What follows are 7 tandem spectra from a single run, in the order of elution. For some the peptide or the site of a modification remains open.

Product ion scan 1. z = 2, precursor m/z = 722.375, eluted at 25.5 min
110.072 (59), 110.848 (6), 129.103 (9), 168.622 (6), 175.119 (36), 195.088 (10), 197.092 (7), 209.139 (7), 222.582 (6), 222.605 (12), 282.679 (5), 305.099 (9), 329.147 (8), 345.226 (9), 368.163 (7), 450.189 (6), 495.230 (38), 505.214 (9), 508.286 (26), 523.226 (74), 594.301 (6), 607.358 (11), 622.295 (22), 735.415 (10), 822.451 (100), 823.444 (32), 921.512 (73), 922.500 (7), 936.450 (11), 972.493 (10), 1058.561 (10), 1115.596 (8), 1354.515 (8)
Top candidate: [Formyl]-VSGGGHVSQVYAVR
Chance of being right: 0.85
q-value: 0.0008; Measured neutral mass: 1442.735 Da
Peak assignments: 110.07 imm H, 175.12 y1+, 195.09 internal-GH, 197.09 b2-H2O+, 329.15 b4+, 345.23 y3+, 368.16 b5-H2O+, 495.23 a6+, 505.21 b6-H2O+, 508.29 y4+, 523.23 b6+, 594.30 a7+, 607.36 y5+, 622.30 b7+, 735.42 y6+, 822.45 y7+, 921.51 y8+, 936.45 b10+, 1058.56 y9+, 1115.60 y10+

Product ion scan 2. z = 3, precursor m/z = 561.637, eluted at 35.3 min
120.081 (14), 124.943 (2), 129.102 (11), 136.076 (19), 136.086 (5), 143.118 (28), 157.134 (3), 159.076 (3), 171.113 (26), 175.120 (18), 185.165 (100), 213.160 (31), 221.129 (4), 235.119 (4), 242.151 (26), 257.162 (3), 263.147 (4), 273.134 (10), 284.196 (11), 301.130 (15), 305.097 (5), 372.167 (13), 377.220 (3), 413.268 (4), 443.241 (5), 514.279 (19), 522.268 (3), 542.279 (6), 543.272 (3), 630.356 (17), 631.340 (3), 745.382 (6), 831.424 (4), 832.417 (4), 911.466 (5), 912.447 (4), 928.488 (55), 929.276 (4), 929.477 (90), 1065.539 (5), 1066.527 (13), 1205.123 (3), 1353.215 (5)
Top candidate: VIAVAYHPSN[Deamidated]NELVR
Chance of being right: 0.70
Lower-ranked matches: VIAVAYHPSNN[Deamidated]ELVR, probability 0.25
Measured neutral mass: 1681.889 Da
Peak assignments (first sequence): 136.08 imm Y, 143.12 internal-AV-CO, 171.11 internal-AV, 175.12 y1+, 185.17 a2+, 213.16 b2+, 235.12 internal-HP, 242.15 internal-AVA, 257.16 y2-NH3+, 273.13 internal-YH-CO, 284.20 b3+, 301.13 internal-YH, 372.17 internal-AYH, 630.36 y5+, 745.38 y6+, 832.42 y7+, 911.47 y8-H2O+, 912.45 y8-NH3+, 929.48 y8+, 1066.53 y9+

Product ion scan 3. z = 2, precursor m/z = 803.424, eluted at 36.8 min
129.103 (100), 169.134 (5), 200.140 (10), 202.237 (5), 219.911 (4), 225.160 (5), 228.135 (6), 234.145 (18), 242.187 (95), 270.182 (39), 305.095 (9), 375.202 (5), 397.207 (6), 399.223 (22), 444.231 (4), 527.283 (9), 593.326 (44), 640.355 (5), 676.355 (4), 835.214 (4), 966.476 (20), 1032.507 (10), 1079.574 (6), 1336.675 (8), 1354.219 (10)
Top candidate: [Carbamidomethyl]-VLEQLSGQTPVYSK
Chance of being right: 0.70
Measured neutral mass: 1604.833 Da
Peak assignments: 129.10 a1+, 234.15 y2+, 242.19 a2+, 270.18 b2+, 397.21 y3+, 399.22 b3+, 527.28 b4+, 593.33 y5+, 966.48 y9+, 1079.57 y10+, 1336.68 y12+

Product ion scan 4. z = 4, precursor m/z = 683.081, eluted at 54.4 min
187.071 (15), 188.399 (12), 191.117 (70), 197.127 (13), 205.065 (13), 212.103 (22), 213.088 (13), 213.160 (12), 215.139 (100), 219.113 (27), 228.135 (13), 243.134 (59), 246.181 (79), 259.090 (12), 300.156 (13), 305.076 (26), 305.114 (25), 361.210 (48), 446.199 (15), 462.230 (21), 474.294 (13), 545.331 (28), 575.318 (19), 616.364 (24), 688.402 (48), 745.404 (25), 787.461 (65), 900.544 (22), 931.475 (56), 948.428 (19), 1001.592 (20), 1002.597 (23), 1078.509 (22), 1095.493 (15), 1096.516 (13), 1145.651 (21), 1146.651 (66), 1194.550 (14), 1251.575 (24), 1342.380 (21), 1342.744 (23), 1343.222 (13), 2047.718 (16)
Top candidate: LEEEGKDFFVGVQTAM[Oxidation]GEEAAIDVK as its M+1 isotope
Chance of being right: 0.90
Lower-ranked matches: LEEEGKDFFVGVQ[Deamidated]TAM[Oxidation]GEEAAIDVK, probability 0.10
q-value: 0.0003; Measured neutral mass: 2728.295 Da (M+1 peak)
Peak assignments (first sequence): 187.07 internal-EG, 205.07 internal-M[Oxidation]G, 215.14 a2+, 228.14 internal-VQ, 243.13 b2+, 246.18 y2+, 259.09 internal-EE, 300.16 internal-AID, 361.21 y3+, 474.29 y4+, 545.33 y5+, 616.36 y6+, 745.40 y7+, 931.48 y9+, 948.43 b8+, 1078.51 y10+, 1095.49 b9+, 1194.55 b10+, 1251.58 b11+

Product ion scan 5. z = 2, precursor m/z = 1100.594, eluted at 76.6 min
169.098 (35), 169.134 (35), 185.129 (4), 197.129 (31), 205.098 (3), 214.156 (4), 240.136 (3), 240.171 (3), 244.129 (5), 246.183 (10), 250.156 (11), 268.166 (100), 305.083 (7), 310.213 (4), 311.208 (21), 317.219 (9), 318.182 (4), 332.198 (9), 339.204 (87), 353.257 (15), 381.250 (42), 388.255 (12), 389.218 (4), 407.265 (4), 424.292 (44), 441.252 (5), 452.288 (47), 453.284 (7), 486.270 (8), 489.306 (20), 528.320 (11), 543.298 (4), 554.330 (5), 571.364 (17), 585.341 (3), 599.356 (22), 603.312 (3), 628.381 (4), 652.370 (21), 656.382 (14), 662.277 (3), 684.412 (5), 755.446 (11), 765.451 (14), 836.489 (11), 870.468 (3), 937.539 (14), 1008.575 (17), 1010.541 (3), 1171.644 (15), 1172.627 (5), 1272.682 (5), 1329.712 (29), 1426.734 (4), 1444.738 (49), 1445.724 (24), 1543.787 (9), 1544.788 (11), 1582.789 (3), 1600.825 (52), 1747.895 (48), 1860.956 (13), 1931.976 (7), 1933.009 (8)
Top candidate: APVALFGVDGTYATALYTAAVK as its M+1 isotope
Chance of being right: 0.99
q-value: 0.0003; Measured neutral mass: 2199.173 Da (M+1 peak)
Peak assignments: 169.10 b2+, 169.13 internal-PV-CO, 185.13 internal-AL, 197.13 internal-PV, 205.10 internal-FG, 240.17 a3+, 244.13 internal-ATA, 246.18 y2+, 250.16 b3-H2O+, 268.17 b3+, 311.21 a4+, 317.22 y3+, 318.18 internal-LFG, 332.20 internal-ALF, 339.20 b4+, 381.25 internal-PVAL, 388.26 y4+, 389.22 internal-ALFG, 424.29 a5+, 452.29 b5+, 489.31 y5+, 528.32 internal-PVALF, 571.36 a6+, 585.34 internal-PVALFG, 599.36 b6+, 628.38 a7+, 652.37 y6+, 656.38 b7+, 755.45 b8+, 765.45 y7+, 836.49 y8+, 870.47 b9+, 937.54 y9+, 1008.58 y10+, 1010.54 b11-H2O+, 1171.64 y11+, 1272.68 y12+, 1329.71 y13+, 1426.73 y14-H2O+, 1444.74 y14+, 1600.83 y16+, 1747.90 y17+

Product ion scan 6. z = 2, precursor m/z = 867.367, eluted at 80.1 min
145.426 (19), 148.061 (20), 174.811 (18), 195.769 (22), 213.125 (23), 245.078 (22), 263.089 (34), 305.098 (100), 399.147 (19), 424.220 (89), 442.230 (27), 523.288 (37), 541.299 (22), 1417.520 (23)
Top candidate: [Formyl]-IAQTVIEADEEEDDE
Chance of being right: 0.40
Measured neutral mass: 1732.719 Da
Peak assignments: 148.06 y1+, 213.13 b2+, 245.08 y2-H2O+, 263.09 y2+, 424.22 b4-H2O+, 442.23 b4+, 523.29 b5-H2O+, 541.30 b5+

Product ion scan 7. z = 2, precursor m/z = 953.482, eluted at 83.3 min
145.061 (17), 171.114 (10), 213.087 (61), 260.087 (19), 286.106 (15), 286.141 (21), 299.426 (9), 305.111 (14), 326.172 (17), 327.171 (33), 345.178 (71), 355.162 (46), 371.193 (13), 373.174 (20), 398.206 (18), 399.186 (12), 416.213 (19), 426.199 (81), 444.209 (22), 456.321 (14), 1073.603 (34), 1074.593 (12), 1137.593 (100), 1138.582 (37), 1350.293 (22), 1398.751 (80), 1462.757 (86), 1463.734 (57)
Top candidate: SN[Deamidated]GLAPDLPEDLYM[Oxidation]LIK
Chance of being right: 0.90
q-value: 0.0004; Measured neutral mass: 1904.949 Da
Peak assignments: 260.09 b3+, 286.14 internal-N[Deamidated]GL, 326.17 internal-PDL, 345.18 a4+, 355.16 b4-H2O+, 373.17 b4+, 416.21 a5+, 426.20 b5-H2O+, 444.21 b5+, 456.32 y4-CH4SO+, 1137.59 y9+, 1398.75 y12-CH4SO+, 1462.76 y12+

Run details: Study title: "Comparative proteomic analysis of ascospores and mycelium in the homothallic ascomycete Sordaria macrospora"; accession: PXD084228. Sample species: Sordaria macrospora. Conditions of this sample: genotype: wild type; medium: SWG medium. Proteins were subjected to digestion with trypsin. The fragmentation method was HCD, and the measurements were made on Q Exactive HF.